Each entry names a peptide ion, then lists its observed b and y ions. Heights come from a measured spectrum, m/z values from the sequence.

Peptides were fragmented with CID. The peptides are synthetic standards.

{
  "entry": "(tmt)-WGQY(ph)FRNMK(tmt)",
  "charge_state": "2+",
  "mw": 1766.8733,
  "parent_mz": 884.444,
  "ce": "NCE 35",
  "msms": {"376.276": [4, "y1"], "416.250": [3, "b1"], "473.271": [3, "b2"], "507.316": [3, "y2"], "601.330": [3, "b3"], "621.359": [4, "y3"], "676.823": [5, "y8²⁺"], "696.810": [7, "b8²⁺"], "777.460": [3, "y4"], "844.359": [100, "b4"], "924.529": [3, "y5"], "991.428": [1, "b5"], "1147.529": [2, "b6"], "1167.558": [1, "y6"], "1261.572": [2, "b7"], "1352.638": [5, "y8"], "1392.612": [3, "b8"]}
}

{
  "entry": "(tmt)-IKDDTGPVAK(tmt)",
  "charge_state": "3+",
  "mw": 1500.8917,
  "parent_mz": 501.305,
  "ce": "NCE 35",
  "msms": {"236.178": [1, "b2²⁺"], "273.694": [2, "y3²⁺"], "293.692": [1, "b3²⁺"], "322.221": [79, "y4²⁺"], "343.254": [2, "b1"], "350.731": [34, "y5²⁺"], "351.205": [14, "b4²⁺"], "376.276": [69, "y1"], "401.255": [19, "y6²⁺"], "430.240": [26, "b6²⁺"], "447.313": [100, "y2"], "458.769": [7, "y7²⁺"], "471.349": [19, "b2"], "478.766": [41, "b7²⁺"], "516.282": [3, "y8²⁺"], "528.300": [44, "b8²⁺"], "546.381": [20, "y3"], "563.819": [44, "b9²⁺"], "580.330": [1, "y9²⁺"], "586.376": [7, "b3"], "643.434": [31, "y4"], "700.456": [11, "y5"], "701.403": [16, "b4"], "801.503": [2, "y6"], "802.451": [28, "b5"], "859.472": [39, "b6"]}
}

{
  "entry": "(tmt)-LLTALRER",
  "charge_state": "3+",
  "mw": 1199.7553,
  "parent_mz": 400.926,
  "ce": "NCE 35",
  "msms": {"175.119": [33, "y1"], "230.635": [10, "y3²⁺"], "287.177": [7, "y4²⁺"], "304.162": [14, "y2"], "322.696": [6, "y5²⁺"], "343.254": [22, "b1"], "373.219": [3, "y6²⁺"], "429.761": [15, "y7²⁺"], "449.308": [41, "b6²⁺"], "456.338": [31, "b2"], "460.263": [3, "y3"], "513.829": [100, "b7²⁺"], "557.386": [32, "b3"], "573.347": [3, "y4"], "628.423": [29, "b4"], "644.384": [2, "y5"], "741.507": [3, "b5"], "745.432": [1, "y6"], "858.516": [1, "y7"]}
}

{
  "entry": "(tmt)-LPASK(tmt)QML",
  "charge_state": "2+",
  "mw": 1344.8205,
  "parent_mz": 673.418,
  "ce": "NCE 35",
  "msms": {"343.254": [42, "b1"], "478.321": [6, "b5²⁺"], "502.294": [8, "y7²⁺"], "511.344": [2, "b3"], "542.350": [11, "b6²⁺"], "598.376": [2, "b4"], "607.870": [27, "b7²⁺"], "748.459": [2, "y4"], "835.491": [5, "y5"], "906.528": [2, "y6"], "1003.581": [100, "y7"]}
}

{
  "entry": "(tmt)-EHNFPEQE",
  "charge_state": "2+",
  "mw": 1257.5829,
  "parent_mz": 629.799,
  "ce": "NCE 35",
  "msms": {"276.119": [5, "y2"], "359.213": [1, "b1"], "379.195": [3, "b4²⁺"], "405.162": [1, "y3"], "427.722": [2, "b5²⁺"], "492.243": [8, "b6²⁺"], "496.272": [11, "b2"], "502.214": [58, "y4"], "556.272": [37, "b7²⁺"], "610.315": [14, "b3"], "649.283": [6, "y5"], "757.383": [100, "b4"], "763.326": [2, "y6"], "854.436": [2, "b5"], "900.385": [1, "y7"], "983.478": [13, "b6"]}
}

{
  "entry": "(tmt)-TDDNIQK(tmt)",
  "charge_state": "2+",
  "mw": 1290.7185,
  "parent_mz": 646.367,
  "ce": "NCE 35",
  "msms": {"331.218": [7, "b1"], "376.276": [23, "y1"], "446.245": [39, "b2"], "504.334": [22, "y2"], "561.272": [100, "b3"], "617.418": [16, "y3"], "675.315": [13, "b4"], "731.461": [86, "y4"], "788.399": [16, "b5"], "846.488": [38, "y5"], "916.457": [18, "b6"], "961.515": [13, "y6"]}
}

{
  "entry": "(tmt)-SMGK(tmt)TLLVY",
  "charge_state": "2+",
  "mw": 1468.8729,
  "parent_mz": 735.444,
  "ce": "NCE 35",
  "msms": {"317.202": [2, "b1"], "431.765": [2, "b4²⁺"], "448.243": [1, "b2"], "482.289": [10, "b5²⁺"], "538.831": [42, "b6²⁺"], "595.373": [100, "b7²⁺"], "644.907": [75, "b8²⁺"], "1022.645": [2, "y7"], "1076.654": [2, "b6"], "1153.685": [2, "y8"], "1189.738": [2, "b7"]}
}

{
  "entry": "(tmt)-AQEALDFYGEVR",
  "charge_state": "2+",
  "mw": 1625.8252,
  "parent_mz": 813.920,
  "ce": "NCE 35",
  "msms": {"274.187": [13, "y2"], "301.207": [6, "b1"], "429.266": [8, "b2"], "443.209": [2, "y7²⁺"], "460.251": [2, "y4"], "558.308": [16, "b3"], "623.315": [4, "y5"], "629.346": [13, "b4"], "742.430": [13, "b5"], "770.383": [100, "y6"], "857.457": [96, "b6"], "885.410": [10, "y7"], "998.494": [7, "y8"], "1004.525": [17, "b7"], "1069.531": [20, "y9"], "1167.588": [9, "b8"], "1198.574": [9, "y10"], "1224.610": [5, "b9"], "1326.632": [10, "y11"], "1353.652": [33, "b10"], "1452.721": [8, "b11"]}
}

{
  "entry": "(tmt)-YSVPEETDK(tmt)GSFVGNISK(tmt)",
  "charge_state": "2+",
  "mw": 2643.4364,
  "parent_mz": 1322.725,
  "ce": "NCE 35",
  "msms": {"376.276": [3, "y1"], "393.234": [7, "b1"], "463.308": [16, "y2"], "480.266": [21, "b2"], "576.392": [5, "y3"], "579.334": [30, "b3"], "690.435": [4, "y4"], "747.456": [45, "y5"], "782.917": [2, "b10²⁺"], "805.429": [8, "b5"], "846.525": [6, "y6"], "855.993": [6, "y12²⁺"], "899.967": [1, "b12²⁺"], "920.514": [12, "y13²⁺"], "934.472": [12, "b6"], "949.501": [5, "b13²⁺"], "978.012": [3, "b14²⁺"], "993.593": [10, "y7"], "1033.562": [74, "y15²⁺"], "1035.520": [22, "b7"], "1080.625": [5, "y8"], "1083.096": [19, "y16²⁺"], "1091.575": [12, "b16²⁺"], "1126.612": [36, "y17²⁺"], "1135.091": [6, "b17²⁺"], "1137.646": [23, "y9"], "1150.547": [100, "b8"], "1494.904": [88, "y10"], "1507.804": [8, "b9"], "1564.826": [9, "b10"], "1609.931": [8, "y11"], "1651.858": [7, "b11"], "1710.979": [12, "y12"], "1798.926": [9, "b12"], "1840.022": [7, "y13"], "1897.995": [13, "b13"], "1969.064": [2, "y14"]}
}

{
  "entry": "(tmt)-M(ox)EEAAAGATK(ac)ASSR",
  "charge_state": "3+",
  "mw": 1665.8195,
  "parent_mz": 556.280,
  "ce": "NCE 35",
  "msms": {"175.119": [6, "y1"], "262.151": [32, "y2"], "295.666": [2, "y5²⁺"], "346.190": [6, "y6²⁺"], "349.183": [27, "y3"], "377.206": [5, "b1"], "381.709": [7, "y7²⁺"], "410.220": [9, "y8²⁺"], "420.220": [57, "y4"], "445.738": [8, "y9²⁺"], "481.257": [8, "y10²⁺"], "506.248": [7, "b2"], "516.775": [7, "y11²⁺"], "581.297": [3, "y12²⁺"], "590.326": [22, "y5"], "624.311": [13, "b10²⁺"], "635.291": [6, "b3"], "645.818": [6, "y13²⁺"], "659.829": [82, "b11²⁺"], "691.373": [23, "y6"], "703.345": [100, "b12²⁺"], "706.328": [15, "b4"], "746.861": [15, "b13²⁺"], "762.410": [7, "y7"], "777.365": [33, "b5"], "819.432": [13, "y8"], "848.402": [16, "b6"], "890.469": [2, "y9"], "905.424": [7, "b7"], "976.461": [8, "b8"], "1077.508": [5, "b9"]}
}

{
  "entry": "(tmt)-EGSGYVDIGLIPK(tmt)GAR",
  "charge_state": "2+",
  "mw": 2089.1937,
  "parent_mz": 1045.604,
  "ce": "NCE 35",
  "msms": {"359.213": [4, "b1"], "416.234": [2, "b2"], "503.266": [4, "b3"], "560.288": [7, "b4"], "577.385": [7, "y9²⁺"], "634.898": [1, "y10²⁺"], "660.435": [1, "y4"], "684.432": [1, "y11²⁺"], "723.351": [17, "b5"], "757.488": [43, "y5"], "765.964": [1, "y12²⁺"], "794.475": [4, "y13²⁺"], "822.419": [12, "b6"], "837.991": [13, "y14²⁺"], "866.501": [16, "y15²⁺"], "870.572": [11, "y6"], "894.519": [2, "b13²⁺"], "923.030": [2, "b14²⁺"], "937.446": [100, "b7"], "958.548": [6, "b15²⁺"], "983.656": [6, "y7"], "1050.531": [5, "b8"], "1107.552": [12, "b9"], "1153.762": [85, "y9"], "1220.636": [20, "b10"], "1268.789": [18, "y10"], "1333.720": [22, "b11"], "1367.857": [10, "y11"], "1530.921": [2, "y12"], "1587.942": [3, "y13"], "1674.974": [1, "y14"], "1731.995": [6, "y15"], "1916.089": [3, "b15"]}
}

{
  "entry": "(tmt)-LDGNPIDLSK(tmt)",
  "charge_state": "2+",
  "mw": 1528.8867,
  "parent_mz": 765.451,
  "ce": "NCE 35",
  "msms": {"343.254": [5, "b1"], "376.276": [15, "y1"], "458.281": [8, "b2"], "463.308": [13, "y2"], "515.303": [5, "b3"], "576.392": [100, "y3"], "629.346": [33, "b4"], "691.419": [21, "y4"], "726.398": [7, "b5"], "804.503": [4, "y5"], "839.482": [13, "b6"], "901.556": [42, "y6"], "954.509": [97, "b7"], "1015.599": [5, "y7"], "1067.593": [10, "b8"], "1072.620": [18, "y8"], "1154.625": [4, "b9"], "1187.647": [3, "y9"]}
}

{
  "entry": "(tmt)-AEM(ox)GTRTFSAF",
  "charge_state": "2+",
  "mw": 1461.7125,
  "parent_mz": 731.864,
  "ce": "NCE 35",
  "msms": {"237.123": [4, "y2"], "301.207": [15, "b1"], "324.155": [1, "y3"], "430.250": [55, "b2"], "446.231": [16, "b6²⁺"], "496.755": [8, "b7²⁺"], "517.242": [4, "y9²⁺"], "570.289": [20, "b8²⁺"], "572.271": [7, "y5"], "577.285": [13, "b3"], "581.763": [19, "y10²⁺"], "613.805": [39, "b9²⁺"], "634.307": [11, "b4"], "649.324": [100, "b10²⁺"], "735.354": [2, "b5"], "829.420": [7, "y7"], "886.442": [29, "y8"], "891.456": [3, "b6"], "992.503": [1, "b7"], "1033.477": [37, "y9"], "1139.572": [3, "b8"], "1162.520": [16, "y10"], "1226.604": [2, "b9"]}
}